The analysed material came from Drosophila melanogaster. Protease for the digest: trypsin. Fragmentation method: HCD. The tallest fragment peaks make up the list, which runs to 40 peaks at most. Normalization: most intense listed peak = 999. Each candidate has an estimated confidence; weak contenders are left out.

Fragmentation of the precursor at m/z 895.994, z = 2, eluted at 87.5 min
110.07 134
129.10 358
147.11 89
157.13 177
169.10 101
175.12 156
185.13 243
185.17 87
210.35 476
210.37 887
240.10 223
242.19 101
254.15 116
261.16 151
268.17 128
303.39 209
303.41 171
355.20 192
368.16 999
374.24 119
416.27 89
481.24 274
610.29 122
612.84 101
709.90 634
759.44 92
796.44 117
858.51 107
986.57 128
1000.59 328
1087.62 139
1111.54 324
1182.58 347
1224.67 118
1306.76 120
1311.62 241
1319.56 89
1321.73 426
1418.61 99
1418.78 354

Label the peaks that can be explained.
175.12 -> y1 +R; 759.44 -> y6; 858.51 -> y7 +V; 986.57 -> y8 +Q; 1087.62 -> y9 +T; 1224.67 -> y10 +H; 612.84 -> y10++; 1321.73 -> y11 +P; 1418.78 -> y12 +P; 709.90 -> y12++; 185.13 -> b2 +AL; 254.15 -> b3-H2O; 355.20 -> b4-H2O; 157.13 -> a2; 110.07 -> immonium H

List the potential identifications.
#1 ALSTPPHTQVEQITLR	very high

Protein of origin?
SD06635p (CG10962, Q95R56), residues 228 to 243; it is shared, with other genes numbering 1.

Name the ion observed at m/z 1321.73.
For m/z 1321.73, the assignment is y11: the last 11 residues (PHTQVEQITLR), charge 1+.

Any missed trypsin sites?
None.